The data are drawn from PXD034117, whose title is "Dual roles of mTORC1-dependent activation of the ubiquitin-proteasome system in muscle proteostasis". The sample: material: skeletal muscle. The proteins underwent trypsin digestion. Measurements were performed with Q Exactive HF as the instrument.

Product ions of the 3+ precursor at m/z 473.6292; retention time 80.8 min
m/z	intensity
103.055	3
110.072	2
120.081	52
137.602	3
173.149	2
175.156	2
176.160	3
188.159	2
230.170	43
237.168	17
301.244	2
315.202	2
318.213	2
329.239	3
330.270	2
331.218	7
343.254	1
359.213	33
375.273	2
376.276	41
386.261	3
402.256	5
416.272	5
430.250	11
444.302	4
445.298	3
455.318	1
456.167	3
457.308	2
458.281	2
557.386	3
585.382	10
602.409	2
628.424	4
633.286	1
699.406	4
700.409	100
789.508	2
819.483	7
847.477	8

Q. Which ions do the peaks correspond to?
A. 120.081 = immonium F; 230.170 = cleaved tag; 237.168 = y2(2+); 331.218 = a1; 359.213 = b1; 376.276 = y1; 444.302 = a2; 455.318 = y2-H2O; 557.386 = a3; 585.382 = b3; 700.409 = b4; 819.483 = a5; 847.477 = b5

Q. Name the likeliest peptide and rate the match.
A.
- [TMT6plex]-ELLDFVPK[TMT6plex] (confidence 98%)

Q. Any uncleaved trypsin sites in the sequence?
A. No, none.

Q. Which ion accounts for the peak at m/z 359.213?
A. Peak m/z 359.213 -> b1: the first residue (E), charge 1+.